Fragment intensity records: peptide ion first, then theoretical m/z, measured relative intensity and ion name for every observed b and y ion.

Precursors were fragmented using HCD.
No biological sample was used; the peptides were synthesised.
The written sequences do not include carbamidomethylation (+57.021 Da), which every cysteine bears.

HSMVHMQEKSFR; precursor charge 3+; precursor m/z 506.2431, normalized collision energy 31
175.1190	0.19 y1+
225.0982	0.28 b2+
269.1608	0.02 y4++
296.6367	0.55 b5++
322.1874	0.05 y2+
356.1387	0.09 b3+
362.1569	0.08 b6++
397.7114	0.05 y6++
409.2194	0.26 y3+
426.1862	0.17 b7++
455.2071	0.50 b4+
463.2317	0.43 y7++
490.7075	0.10 b8++
531.7611	0.59 y8++
537.3143	0.36 y4+
554.7549	0.02 b9++
581.2953	0.21 y9++
592.2661	0.29 b5+
598.2710	0.03 b10++
646.8156	0.30 y10++
666.3569	0.53 y5+
671.8052	0.02 b11++
690.3315	1.00 y11++
723.3065	0.07 b6+
794.4155	0.61 y6+
851.3651	0.01 b7+
925.4560	0.40 y7+
980.4077	0.02 b8+
1062.5149	0.10 y8+
1161.5834	0.02 y9+

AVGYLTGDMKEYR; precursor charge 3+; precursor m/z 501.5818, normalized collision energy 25
171.1128	0.11 b2+
175.1190	0.01 y1+
228.1343	0.02 b3+
338.1823	0.04 y2+
363.6838	0.02 y5++
391.1976	0.01 b4+
421.1973	0.01 y6++
449.7080	0.02 y7++
467.2249	0.01 y3+
500.2318	0.09 y8++
556.7739	0.17 y9++
595.3198	0.01 y4+
638.3055	0.07 y10++
666.8163	1.00 y11++
716.3505	0.03 y12++
726.3604	0.02 y5+
841.3873	0.01 y6+
898.4088	0.05 y7+
999.4564	0.06 y8+
1112.5405	0.01 y9+

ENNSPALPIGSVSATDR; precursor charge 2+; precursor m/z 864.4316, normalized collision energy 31
175.1190	0.09 y1+
244.0928	0.08 b2+
290.1459	0.01 y2+
358.1357	0.03 b3+
391.1936	0.02 y3+
445.1678	0.04 b4+
462.2307	0.01 y4+
501.7644	0.07 y10++
549.2627	0.05 y5+
558.3064	0.02 y11++
642.3513	0.01 y13++
648.3311	0.02 y6+
726.3417	0.02 b7+
735.3632	0.04 y7+
792.3846	0.13 y8+
905.4687	0.05 y9+
1002.5214	1.00 y10+
1115.6055	0.10 y11+
1186.6426	0.05 y12+
1283.6954	0.33 y13+
1370.7274	0.02 y14+

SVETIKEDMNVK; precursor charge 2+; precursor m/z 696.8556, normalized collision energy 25
147.1128	0.34 y1+
187.1077	0.45 b2+
246.1812	0.16 y2+
316.1503	0.22 b3+
360.2242	0.07 y3+
417.1980	0.37 b4+
432.2182	0.02 y7++
488.7602	0.03 y8++
491.2646	0.46 y4+
530.2820	0.14 b5+
539.2841	0.47 y9++
574.2686	0.05 b10++
603.8054	1.00 y10++
606.2916	0.14 y5+
623.8029	0.07 b11++
653.3396	0.14 y11++
658.3770	0.02 b6+
735.3342	0.48 y6+
787.4196	0.09 b7+
863.4291	0.93 y7+
902.4465	0.35 b8+
976.5132	0.29 y8+
1033.4871	0.08 b9+
1077.5609	0.29 y9+
1147.5299	0.21 b10+
1206.6035	0.29 y10+
1246.5984	0.21 b11+

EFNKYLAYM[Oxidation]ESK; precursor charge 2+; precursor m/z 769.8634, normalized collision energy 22
147.1128	0.06 y1+
234.1448	0.29 y2+
277.1183	0.06 b2+
363.1874	0.04 y3+
391.1612	0.08 b3+
510.2228	0.17 y4+
519.2562	0.19 b4+
574.7864	0.05 y9++
631.8079	0.57 y10++
673.2861	0.26 y5+
682.3195	0.23 b5+
705.3421	0.33 y11++
744.3232	0.49 y6+
795.4036	0.20 b6+
857.4073	0.55 y7+
866.4407	0.05 b7+
1020.4706	1.00 y8+
1029.5040	0.07 b8+
1148.5657	0.16 y9+
1262.6085	0.06 y10+
1305.5820	0.19 b10+

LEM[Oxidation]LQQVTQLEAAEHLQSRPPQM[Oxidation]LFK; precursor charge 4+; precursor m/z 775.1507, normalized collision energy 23
147.1128	0.23 y1+
243.1339	0.58 b2+
390.1693	0.71 b3+
503.2534	0.25 b4+
590.3103	0.10 y15+++
624.3319	0.16 y10++
631.3120	0.38 b5+
633.3245	0.15 y16+++
671.0192	0.18 y17+++
682.3593	0.09 y5+
713.7054	0.18 y18+++
747.3879	1.00 y19+++
749.4034	0.19 y12++
780.4107	0.45 y20+++
813.9247	0.20 y13++
823.0969	0.49 y21+++
849.4432	0.27 y14++
858.4390	0.38 b7+
865.7831	0.26 y22+++
876.4648	0.20 y7+
884.9618	0.42 y15++
903.4778	0.45 y23+++
935.4738	0.11 b24+++
949.4831	0.74 y16++
952.4896	0.53 y24+++
959.4866	0.12 b8+
995.5038	0.10 y25+++
1006.0251	0.46 y17++
1033.5148	0.12 b18++
1070.0544	0.18 y18++
1120.5782	0.38 y19++
1170.1124	0.11 y20++

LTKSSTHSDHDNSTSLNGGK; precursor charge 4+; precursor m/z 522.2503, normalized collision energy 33
147.1128	0.42 y1+
204.1343	0.34 y2+
215.1390	0.36 b2+
261.1557	1.00 y3+
343.2340	0.09 b3+
375.1987	0.57 y4+
403.8547	0.16 b11+++
441.8690	0.69 b12+++
470.8797	0.38 b13+++
488.2827	0.27 y5+
547.7649	0.16 b10++
575.3148	0.88 y6+
605.2784	0.37 b11++
658.3033	0.41 y19+++
662.2998	0.34 b12++
666.2947	0.13 y13++
676.3624	0.45 y7+
763.3945	0.15 y8+
872.3801	0.43 y17++

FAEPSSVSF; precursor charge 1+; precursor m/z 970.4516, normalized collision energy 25
219.1128	0.04 b2+
253.1183	0.02 y2+
348.1554	0.10 b3+
445.2082	0.02 b4+
532.2402	0.05 b5+
619.2722	0.11 b6+
623.3035	1.00 y6+
718.3406	0.50 b7+
752.3461	0.11 y7+
805.3727	0.14 b8+

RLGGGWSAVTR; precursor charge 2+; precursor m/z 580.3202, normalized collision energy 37
175.1190	1.00 y1+
270.1924	0.03 b2+
276.1666	0.11 y2+
314.1717	0.02 b6++
357.6877	0.05 b7++
375.2350	0.05 y3+
441.2568	0.06 b5+
446.2722	0.10 y4+
493.2643	0.05 b10++
533.3042	0.13 y5+
627.3362	0.11 b6+
714.3682	0.24 b7+
719.3835	0.06 y6+
776.4050	0.06 y7+
785.4053	0.69 b8+
833.4265	0.12 y8+
884.4737	0.30 b9+
890.4479	0.66 y9+
985.5214	0.16 b10+
1003.5320	0.63 y10+

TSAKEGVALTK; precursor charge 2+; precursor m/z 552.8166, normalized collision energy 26
147.1128	0.70 y1+
189.0870	0.31 b2+
248.1605	0.94 y2+
361.2445	0.19 y3+
372.6980	0.10 b8++
388.2191	0.17 b4+
423.2582	0.27 y8++
432.2816	0.24 y4+
458.7767	1.00 y9++
479.7638	0.13 b10++
502.2928	0.46 y10++
517.2617	0.39 b5+
531.3501	0.10 y5+
588.3715	0.64 y6+
673.3515	0.19 b7+
717.4141	0.99 y7+
744.3887	0.42 b8+
845.5091	0.34 y8+
857.4727	0.64 b9+
916.5462	0.43 y9+
958.5204	0.44 b10+

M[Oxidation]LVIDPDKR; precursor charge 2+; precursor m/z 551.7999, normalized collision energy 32
175.1190	0.15 y1+
258.1505	0.01 y4++
261.1267	0.64 b2+
303.2139	0.82 y2+
315.6639	0.01 y5++
360.1952	0.76 b3+
372.2060	0.03 y6++
418.2408	0.01 y3+
421.7402	0.14 y7++
473.2792	0.04 b4+
478.2822	0.04 y8++
515.2936	1.00 y4+
588.3062	0.05 b5+
630.3206	0.29 y5+
743.4046	0.65 y6+
800.3859	0.02 b7+
842.4730	0.59 y7+
955.5571	0.07 y8+

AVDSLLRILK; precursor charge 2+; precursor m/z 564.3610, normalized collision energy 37
147.1128	0.21 y1+
171.1128	0.38 b2+
260.1969	0.10 y2+
286.1397	0.09 b3+
373.1718	0.03 b4+
373.2809	0.03 y3+
378.2242	0.03 b7++
421.7947	0.07 y7++
479.3082	0.09 y8++
528.8424	0.06 y9++
529.3820	0.09 y4+
642.4661	0.26 y5+
842.5822	0.38 y7+
868.5251	0.10 b8+
957.6091	1.00 y8+
981.6091	0.07 b9+

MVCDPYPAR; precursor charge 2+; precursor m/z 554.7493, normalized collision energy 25
175.1190	0.02 y1+
231.1162	0.40 b2+
246.1561	0.01 y2+
302.1661	0.05 y5++
343.2088	0.14 y3+
359.6796	0.01 y6++
391.1468	0.18 b3+
439.6949	0.38 y7++
489.2291	0.09 y8++
506.1738	0.17 b4+
506.2722	0.03 y4+
603.3250	1.00 y5+
718.3519	0.30 y6+
766.2899	0.03 b6+
863.3427	0.01 b7+
878.3825	0.98 y7+
934.3798	0.01 b8+
977.4509	0.09 y8+

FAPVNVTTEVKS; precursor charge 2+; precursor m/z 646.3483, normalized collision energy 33
106.0499	0.01 y1+
219.1128	0.34 b2+
234.1448	0.45 y2+
316.1656	0.08 b3+
333.2133	0.21 y3+
415.2340	0.02 b4+
462.2558	0.06 y4+
488.7691	0.01 y9++
529.2769	0.04 b5+
537.2955	1.00 y10++
563.3035	0.14 y5+
572.8140	0.07 y11++
628.3453	0.03 b6+
664.3512	0.31 y6+
763.4196	0.14 y7+
877.4625	0.63 y8+
976.5309	0.18 y9+
1073.5837	0.32 y10+
1144.6208	0.02 y11+